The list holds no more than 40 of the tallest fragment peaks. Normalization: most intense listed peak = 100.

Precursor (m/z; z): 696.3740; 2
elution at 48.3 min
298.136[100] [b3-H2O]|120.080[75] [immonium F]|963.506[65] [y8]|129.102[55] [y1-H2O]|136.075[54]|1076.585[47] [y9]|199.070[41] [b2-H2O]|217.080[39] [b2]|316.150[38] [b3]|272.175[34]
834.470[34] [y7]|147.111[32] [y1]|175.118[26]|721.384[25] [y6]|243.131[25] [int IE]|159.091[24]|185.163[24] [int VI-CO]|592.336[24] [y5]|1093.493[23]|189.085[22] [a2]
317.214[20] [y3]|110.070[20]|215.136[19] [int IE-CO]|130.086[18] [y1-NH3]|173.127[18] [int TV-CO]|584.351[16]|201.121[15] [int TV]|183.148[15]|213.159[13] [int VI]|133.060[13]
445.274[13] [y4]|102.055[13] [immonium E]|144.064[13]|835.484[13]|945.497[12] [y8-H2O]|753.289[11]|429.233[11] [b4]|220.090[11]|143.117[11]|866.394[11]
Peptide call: DTVIELEFQGIK
Est. probability: 99%
Other contenders: nothing close
Mods: none; Calculated monoisotopic mass: 1390.7344 Da; Mass error: -0.7 ppm; Bond coverage: 9 of 11; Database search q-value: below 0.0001

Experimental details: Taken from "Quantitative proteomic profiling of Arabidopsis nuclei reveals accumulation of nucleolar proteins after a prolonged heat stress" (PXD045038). Taxon: Arabidopsis thaliana. The sample: strain: Col-0; material: seedling nuclei; time: 15-day-old seedlings; medium: MS medium with 1% sucrose; extract: nuclear protein extract. Proteins were proteolysed with trypsin. What were the spectra measured on? Q Exactive Plus.